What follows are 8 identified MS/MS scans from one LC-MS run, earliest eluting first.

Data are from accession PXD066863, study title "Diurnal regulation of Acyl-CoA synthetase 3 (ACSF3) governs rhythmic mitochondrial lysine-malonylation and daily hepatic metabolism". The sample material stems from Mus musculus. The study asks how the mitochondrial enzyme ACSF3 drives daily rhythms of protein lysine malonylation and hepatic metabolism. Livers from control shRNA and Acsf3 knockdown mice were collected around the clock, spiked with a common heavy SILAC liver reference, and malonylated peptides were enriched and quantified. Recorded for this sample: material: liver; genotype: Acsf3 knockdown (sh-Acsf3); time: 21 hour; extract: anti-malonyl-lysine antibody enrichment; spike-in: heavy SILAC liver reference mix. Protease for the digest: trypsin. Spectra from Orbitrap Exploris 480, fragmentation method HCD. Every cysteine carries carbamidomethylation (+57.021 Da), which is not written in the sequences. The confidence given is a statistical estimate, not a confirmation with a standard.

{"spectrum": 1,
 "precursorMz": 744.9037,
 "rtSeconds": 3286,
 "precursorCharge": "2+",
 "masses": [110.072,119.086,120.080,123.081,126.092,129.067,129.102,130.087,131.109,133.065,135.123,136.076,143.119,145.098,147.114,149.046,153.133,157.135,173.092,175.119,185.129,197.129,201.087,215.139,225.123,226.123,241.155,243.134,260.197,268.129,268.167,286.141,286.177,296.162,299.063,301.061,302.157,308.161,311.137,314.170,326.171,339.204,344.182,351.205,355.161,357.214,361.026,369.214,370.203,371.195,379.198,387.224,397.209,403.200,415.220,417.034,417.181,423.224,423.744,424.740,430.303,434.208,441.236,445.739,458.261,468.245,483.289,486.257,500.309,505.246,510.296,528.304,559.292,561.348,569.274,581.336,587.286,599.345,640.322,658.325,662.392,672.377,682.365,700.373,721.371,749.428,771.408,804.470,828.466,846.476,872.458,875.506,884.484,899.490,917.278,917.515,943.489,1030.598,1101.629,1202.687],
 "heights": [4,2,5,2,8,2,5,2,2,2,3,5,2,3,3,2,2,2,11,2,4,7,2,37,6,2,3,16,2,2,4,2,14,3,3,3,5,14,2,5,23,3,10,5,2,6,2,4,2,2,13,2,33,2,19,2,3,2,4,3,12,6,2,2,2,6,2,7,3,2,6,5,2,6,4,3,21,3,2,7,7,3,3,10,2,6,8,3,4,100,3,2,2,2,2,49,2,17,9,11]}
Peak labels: 147.114 is y1 +K | 260.197 is y2 +I | 397.209 is y6 2+ | 445.739 is y7 2+ +P | 243.134 is b2 +EI | 344.182 is b3 +T | 415.220 is b4 +A | 528.304 is b5 +L | 599.345 is b6 +A | 884.484 is b9 +PST | 129.102 is y1-H2O | 130.087 is y1-NH3 | 872.458 is y7-H2O | 943.489 is y8-H2O | 225.123 is b2-H2O | 326.171 is b3-H2O | 510.296 is b5-H2O | 581.336 is b6-H2O | 215.139 is a2 | 387.224 is a4 | 500.309 is a5 | 268.129 is PST-H2O internal | 268.167 is ITA-H2O internal | 286.141 is PST internal | 286.177 is ITA internal | 357.214 is TALA internal | 369.214 is LAPS internal | 417.181 is PSTM internal
Best match: EITALAPSTMK(mal)IK
Certainty: 99%
Other candidates: none
Calculated monoisotopic mass: 1487.7905 Da | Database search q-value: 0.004

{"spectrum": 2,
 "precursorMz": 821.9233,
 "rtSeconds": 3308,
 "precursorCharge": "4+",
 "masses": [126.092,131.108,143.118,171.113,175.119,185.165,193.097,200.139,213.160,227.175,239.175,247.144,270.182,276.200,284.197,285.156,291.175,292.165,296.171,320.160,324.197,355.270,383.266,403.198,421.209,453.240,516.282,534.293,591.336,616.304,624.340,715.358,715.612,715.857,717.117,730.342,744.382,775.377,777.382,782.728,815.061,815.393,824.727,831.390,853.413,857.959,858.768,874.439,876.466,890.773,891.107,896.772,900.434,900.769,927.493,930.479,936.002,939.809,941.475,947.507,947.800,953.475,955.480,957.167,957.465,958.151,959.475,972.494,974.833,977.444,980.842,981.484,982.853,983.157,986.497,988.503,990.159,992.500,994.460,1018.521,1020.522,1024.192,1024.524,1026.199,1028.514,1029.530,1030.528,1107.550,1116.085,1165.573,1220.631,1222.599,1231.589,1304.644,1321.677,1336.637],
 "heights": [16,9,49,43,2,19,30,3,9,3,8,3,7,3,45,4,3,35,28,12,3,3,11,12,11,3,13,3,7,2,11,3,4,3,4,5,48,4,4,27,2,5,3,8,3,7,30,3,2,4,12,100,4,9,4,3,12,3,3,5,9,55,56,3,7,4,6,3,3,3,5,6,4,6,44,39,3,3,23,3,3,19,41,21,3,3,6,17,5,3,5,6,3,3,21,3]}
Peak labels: 175.119 is y1 +R | 591.336 is y4 +RYP | 296.171 is y4 2+ | 876.466 is y7 +GID | 947.507 is y8 +A | 857.959 is y15 2+ | 936.002 is y16 2+ +R | 624.340 is y16 3+ | 1116.085 is y20 2+ | 744.382 is y20 3+ | 782.728 is y21 3+ +D | 858.768 is y23 3+ +ID | 896.772 is y24 3+ +N | 171.113 is b2 +AV | 284.197 is b3 +I | 383.266 is b4 +V | 959.475 is b17 2+ | 930.479 is y8-NH3 | 927.493 is y16-NH3 2+ | 1028.514 is y18-NH3 2+ | 1107.550 is y20-NH3 2+ | 1222.599 is y22-NH3 2+ | 777.382 is b14-NH3 2+ | 143.118 is a2 | 355.270 is a4 | 185.165 is VI-CO internal | 213.160 is VI internal
Best match: AVIVK(mal)NIDDGTSDRPYSHALVAGIDRYPR
Certainty: 99%
Other candidates: none
Calculated monoisotopic mass: 3283.6586 Da | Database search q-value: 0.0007

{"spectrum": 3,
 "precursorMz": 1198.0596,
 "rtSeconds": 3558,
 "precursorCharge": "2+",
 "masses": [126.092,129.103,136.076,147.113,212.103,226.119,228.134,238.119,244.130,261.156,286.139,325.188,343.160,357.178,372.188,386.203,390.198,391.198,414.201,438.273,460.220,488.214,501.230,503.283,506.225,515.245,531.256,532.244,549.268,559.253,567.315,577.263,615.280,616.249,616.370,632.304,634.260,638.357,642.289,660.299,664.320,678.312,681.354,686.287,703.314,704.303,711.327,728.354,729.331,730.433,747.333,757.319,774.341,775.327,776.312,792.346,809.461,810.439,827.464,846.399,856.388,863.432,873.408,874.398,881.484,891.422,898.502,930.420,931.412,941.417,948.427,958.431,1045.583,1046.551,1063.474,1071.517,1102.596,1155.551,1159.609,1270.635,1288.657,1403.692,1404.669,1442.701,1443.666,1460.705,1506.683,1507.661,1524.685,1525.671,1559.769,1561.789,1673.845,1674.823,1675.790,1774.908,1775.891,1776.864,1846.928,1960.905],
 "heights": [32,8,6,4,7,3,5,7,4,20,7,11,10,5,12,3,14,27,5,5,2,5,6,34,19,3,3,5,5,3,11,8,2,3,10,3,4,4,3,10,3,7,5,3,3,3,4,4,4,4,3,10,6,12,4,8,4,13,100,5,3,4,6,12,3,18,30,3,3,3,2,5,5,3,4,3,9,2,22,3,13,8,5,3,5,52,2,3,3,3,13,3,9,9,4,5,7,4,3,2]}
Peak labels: 147.113 is y1 +K | 261.156 is y2 +N | 390.198 is y3 +E | 503.283 is y4 +L | 616.370 is y5 +I | 827.464 is y7 +PN | 898.502 is y8 +A | 1045.583 is y9 +F | 1102.596 is y10 +G | 1159.609 is y11 +G | 1288.657 is y12 +E | 1403.692 is y13 +D | 1460.705 is y14 +G | 1559.769 is y15 +V | 1673.845 is y16 +N | 1960.905 is y19 +DAT | 129.103 is y1-H2O | 244.130 is y2-NH3 | 372.188 is y3-H2O | 809.461 is y7-H2O | 810.439 is y7-NH3 | 881.484 is y8-NH3 | 1270.635 is y12-H2O | 1442.701 is y14-H2O | 1443.666 is y14-NH3 | 776.312 is b15-NH3 2+ | 212.103 is PN internal | 228.134 is NI internal | 325.188 is PNI internal | 357.178 is LEN internal | 386.203 is ATNV internal | 438.273 is PNIL internal | 567.315 is PNILE internal | 681.354 is PNILEN internal | 136.076 is imm Y
Best match: YGK(mal)DATNVGDEGGFAPNILENK
Certainty: 98%
Other candidates: none
Calculated monoisotopic mass: 2394.0975 Da | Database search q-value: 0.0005

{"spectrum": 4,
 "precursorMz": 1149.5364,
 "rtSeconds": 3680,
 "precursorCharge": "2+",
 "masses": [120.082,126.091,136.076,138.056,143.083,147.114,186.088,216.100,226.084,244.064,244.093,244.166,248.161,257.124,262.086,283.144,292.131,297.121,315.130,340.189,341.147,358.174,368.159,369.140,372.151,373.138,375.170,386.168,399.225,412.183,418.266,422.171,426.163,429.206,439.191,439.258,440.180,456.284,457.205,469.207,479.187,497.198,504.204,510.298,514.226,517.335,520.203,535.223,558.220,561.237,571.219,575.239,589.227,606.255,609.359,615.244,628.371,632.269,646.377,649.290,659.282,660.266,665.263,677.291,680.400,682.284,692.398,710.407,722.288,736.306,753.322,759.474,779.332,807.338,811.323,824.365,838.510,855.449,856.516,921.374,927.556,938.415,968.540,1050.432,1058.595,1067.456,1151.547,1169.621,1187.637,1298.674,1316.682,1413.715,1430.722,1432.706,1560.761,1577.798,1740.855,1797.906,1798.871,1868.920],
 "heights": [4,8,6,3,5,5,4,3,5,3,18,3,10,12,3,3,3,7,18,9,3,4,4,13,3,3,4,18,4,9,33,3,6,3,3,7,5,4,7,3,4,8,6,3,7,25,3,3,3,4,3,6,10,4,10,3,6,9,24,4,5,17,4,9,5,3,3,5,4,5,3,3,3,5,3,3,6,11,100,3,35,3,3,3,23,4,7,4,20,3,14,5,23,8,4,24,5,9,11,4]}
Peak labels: 147.114 is y1 +K | 248.161 is y2 +T | 143.083 is b2 +AA | 257.124 is b3 +N | 386.168 is b4 +E | 457.205 is b5 +A | 514.226 is b6 +G | 677.291 is b7 +Y | 824.365 is b8 +F | 938.415 is b9 +N | 1067.456 is b10 +E | 368.159 is b4-H2O | 369.140 is b4-NH3 | 439.191 is b5-H2O | 440.180 is b5-NH3 | 497.198 is b6-NH3 | 659.282 is b7-H2O | 660.266 is b7-NH3 | 807.338 is b8-NH3 | 921.374 is b9-NH3 | 1050.432 is b10-NH3 | 358.174 is a4 | 120.082 is imm F | 136.076 is imm Y
Best match: AANEAGYFNEEMAPIEVK(mal)TK
Certainty: 95%
Other candidates: AANEAGYFNEEMAPIEVKTK(mal) (5%)
Calculated monoisotopic mass: 2297.0522 Da | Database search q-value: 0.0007

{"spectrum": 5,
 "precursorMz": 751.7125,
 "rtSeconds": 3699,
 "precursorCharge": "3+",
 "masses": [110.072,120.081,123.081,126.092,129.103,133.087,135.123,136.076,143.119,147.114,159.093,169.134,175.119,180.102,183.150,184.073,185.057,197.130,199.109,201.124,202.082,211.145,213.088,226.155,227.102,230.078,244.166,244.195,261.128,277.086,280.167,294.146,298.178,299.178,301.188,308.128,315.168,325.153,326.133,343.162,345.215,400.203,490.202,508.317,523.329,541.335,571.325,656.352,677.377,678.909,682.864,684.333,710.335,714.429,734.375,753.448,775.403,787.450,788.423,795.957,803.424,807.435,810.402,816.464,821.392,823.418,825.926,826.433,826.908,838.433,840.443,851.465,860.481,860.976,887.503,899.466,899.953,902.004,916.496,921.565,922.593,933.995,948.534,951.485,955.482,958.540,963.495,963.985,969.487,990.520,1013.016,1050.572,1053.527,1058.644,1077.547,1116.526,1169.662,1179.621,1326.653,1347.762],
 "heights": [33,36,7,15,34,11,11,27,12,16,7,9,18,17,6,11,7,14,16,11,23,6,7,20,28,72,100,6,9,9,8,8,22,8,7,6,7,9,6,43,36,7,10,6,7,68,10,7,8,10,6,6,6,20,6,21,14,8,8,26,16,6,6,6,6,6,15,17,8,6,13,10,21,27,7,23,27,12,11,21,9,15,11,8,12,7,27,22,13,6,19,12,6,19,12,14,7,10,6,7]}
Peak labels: 147.114 is y1 +K | 244.166 is y2 +P | 345.215 is y3 +T | 541.335 is y5 +PV | 1058.644 is y10 | 230.078 is b2 +ND | 343.162 is b3 +L | 490.202 is b4 +M(ox) | 129.103 is y1-H2O | 226.155 is y2-H2O | 523.329 is y5-H2O | 1169.662 is y11-NH3 | 325.153 is b3-H2O | 326.133 is b3-NH3 | 202.082 is a2 | 315.168 is a3 | 280.167 is PVT-H2O internal | 298.178 is PVT internal | 508.317 is PIPVT internal | 110.072 is imm H | 136.076 is imm Y
Best match: NDLM(ox)EYAK(mal)QHGIPIPVTPK
Certainty: 99%
Other candidates: none
Calculated monoisotopic mass: 2252.1147 Da | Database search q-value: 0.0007

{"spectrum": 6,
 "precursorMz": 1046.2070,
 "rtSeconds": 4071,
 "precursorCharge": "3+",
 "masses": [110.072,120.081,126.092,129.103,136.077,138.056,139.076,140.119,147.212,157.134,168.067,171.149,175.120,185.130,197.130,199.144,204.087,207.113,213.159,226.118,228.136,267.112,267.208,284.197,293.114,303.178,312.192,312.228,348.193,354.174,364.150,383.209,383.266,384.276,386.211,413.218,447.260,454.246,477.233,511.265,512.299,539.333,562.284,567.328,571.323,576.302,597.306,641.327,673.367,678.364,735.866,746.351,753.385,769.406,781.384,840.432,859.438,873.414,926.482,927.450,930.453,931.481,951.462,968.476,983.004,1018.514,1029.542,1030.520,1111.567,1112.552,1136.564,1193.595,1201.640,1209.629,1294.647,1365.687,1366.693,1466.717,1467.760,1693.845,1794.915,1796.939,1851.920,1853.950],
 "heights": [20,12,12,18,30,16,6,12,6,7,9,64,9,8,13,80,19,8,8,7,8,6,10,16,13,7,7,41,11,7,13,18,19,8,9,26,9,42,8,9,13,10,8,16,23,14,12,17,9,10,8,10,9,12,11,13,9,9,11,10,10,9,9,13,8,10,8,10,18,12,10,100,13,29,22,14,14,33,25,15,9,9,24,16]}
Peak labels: 413.218 is y3 +HEK | 207.113 is y3 2+ | 641.327 is y5 +EV | 840.432 is y7 +AQ | 968.476 is y8 +Q | 1193.595 is y10 +PQ | 597.306 is y10 2+ | 1294.647 is y11 +T | 1365.687 is y12 +A | 1466.717 is y13 +T | 199.144 is b2 +VV | 312.228 is b3 +L | 383.266 is b4 +A | 129.103 is y1-H2O | 951.462 is y8-NH3 | 171.149 is a2 | 284.197 is VLA internal | 348.193 is LAY internal | 364.150 is AYE internal | 383.209 is PVW internal | 447.260 is VLAY internal | 454.246 is PVWA internal | 477.233 is LAYE internal | 567.328 is PVWAI internal | 110.072 is imm H | 136.077 is imm Y | 1366.693 is y12 isotope
Best match: VVLAYEPVWAIGTGK(mal)TATPQQAQEVHEK
Certainty: 90%
Other candidates: none
Calculated monoisotopic mass: 3135.5877 Da | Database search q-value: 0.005

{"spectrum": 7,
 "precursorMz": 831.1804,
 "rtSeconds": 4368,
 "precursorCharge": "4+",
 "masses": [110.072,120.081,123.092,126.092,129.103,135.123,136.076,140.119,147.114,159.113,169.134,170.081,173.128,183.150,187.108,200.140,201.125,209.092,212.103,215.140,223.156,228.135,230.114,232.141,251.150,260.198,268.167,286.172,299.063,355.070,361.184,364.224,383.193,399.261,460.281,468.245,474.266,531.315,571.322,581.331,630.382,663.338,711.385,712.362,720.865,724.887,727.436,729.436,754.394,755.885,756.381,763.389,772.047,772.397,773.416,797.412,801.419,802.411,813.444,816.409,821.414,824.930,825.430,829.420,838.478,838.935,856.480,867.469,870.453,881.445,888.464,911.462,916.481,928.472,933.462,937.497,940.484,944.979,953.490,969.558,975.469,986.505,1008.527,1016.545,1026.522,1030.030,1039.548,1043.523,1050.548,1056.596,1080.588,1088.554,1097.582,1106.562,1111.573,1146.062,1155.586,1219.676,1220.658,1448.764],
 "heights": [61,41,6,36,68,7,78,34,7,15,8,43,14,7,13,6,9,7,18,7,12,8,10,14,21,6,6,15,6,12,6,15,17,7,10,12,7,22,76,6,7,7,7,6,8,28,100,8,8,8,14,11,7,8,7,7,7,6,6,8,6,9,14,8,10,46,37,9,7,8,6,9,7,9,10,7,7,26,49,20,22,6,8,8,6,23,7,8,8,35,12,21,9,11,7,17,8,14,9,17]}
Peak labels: 147.114 is y1 +K | 260.198 is y2 +L | 460.281 is y4 +AE | 531.315 is y5 +A | 630.382 is y6 +V | 727.436 is y7 +P | 364.224 is y7 2+ | 856.480 is y8 +E | 969.558 is y9 +L | 1056.596 is y10 +S | 1219.676 is y11 +Y | 187.108 is b2 +SV | 286.172 is b3 +V | 399.261 is b4 +L | 754.394 is b7 +MSH | 867.469 is b8 +L | 1080.588 is b10 +GR | 1448.764 is b14 | 724.887 is b14 2+ | 773.416 is b15 2+ +P | 838.935 is b16 2+ +M | 944.979 is b18 2+ +PD | 129.103 is y1-H2O | 838.478 is y8-H2O | 928.472 is y16-H2O 2+ | 268.167 is b3-H2O | 1043.523 is b19-NH3 2+ | 159.113 is a2 | 173.128 is SL-CO internal | 201.125 is SL internal | 223.156 is HL-CO internal | 251.150 is HL internal | 468.245 is PVAAE internal | 581.331 is PVAAEL internal | 110.072 is imm H | 136.076 is imm Y
Best match: SVVLMSHLGRPDGVPMPDK(mal)YSLEPVAAELK
Certainty: 99%
Other candidates: none
Calculated monoisotopic mass: 3320.6785 Da | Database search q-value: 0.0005

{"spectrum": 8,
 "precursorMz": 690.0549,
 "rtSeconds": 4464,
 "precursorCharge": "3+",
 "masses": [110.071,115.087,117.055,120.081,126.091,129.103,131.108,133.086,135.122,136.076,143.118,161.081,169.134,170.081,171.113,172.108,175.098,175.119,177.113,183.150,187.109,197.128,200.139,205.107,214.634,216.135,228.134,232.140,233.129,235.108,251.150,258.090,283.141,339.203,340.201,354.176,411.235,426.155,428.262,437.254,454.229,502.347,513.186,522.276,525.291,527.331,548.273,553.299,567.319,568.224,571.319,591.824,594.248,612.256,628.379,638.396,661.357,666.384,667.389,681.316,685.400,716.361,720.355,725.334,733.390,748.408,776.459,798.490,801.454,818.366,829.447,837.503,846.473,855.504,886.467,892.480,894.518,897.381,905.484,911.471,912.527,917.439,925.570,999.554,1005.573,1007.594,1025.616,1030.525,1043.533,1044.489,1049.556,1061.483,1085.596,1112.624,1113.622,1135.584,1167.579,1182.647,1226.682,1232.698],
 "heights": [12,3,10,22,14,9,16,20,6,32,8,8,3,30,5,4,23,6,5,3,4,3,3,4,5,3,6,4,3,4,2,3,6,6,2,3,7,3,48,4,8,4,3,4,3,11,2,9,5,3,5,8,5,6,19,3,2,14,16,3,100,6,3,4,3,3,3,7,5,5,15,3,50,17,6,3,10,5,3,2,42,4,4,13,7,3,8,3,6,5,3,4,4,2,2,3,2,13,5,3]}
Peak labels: 175.119 is y1 +R | 232.140 is y2 +G | 428.262 is y4 +PV | 214.634 is y4 2+ | 527.331 is y5 +V | 628.379 is y6 +T | 685.400 is y7 +G | 798.490 is y8 +I | 855.504 is y9 +G | 912.527 is y10 +G | 1025.616 is y11 +I | 567.319 is b5 | 666.384 is b6 +V | 829.447 is b7 +Y | 1043.533 is b8 +K(mal) | 522.276 is b8 2+ | 411.235 is y4-NH3 | 667.389 is y7-H2O | 837.503 is y9-H2O | 894.518 is y10-H2O | 1007.594 is y11-H2O | 183.150 is a2 | 801.454 is a7 | 143.118 is IG-CO internal | 169.134 is VP-CO internal | 171.113 is IG internal | 197.128 is VP internal | 228.134 is IGG internal | 339.203 is PLQ internal | 454.229 is PLQD internal | 548.273 is YK(mal)IG internal | 553.299 is PLQDV internal | 716.361 is PLQDVY internal | 136.076 is imm Y
Best match: LPLQDVYK(mal)IGGIGTVPVGR
Certainty: 99%
Other candidates: none
Calculated monoisotopic mass: 2067.1364 Da | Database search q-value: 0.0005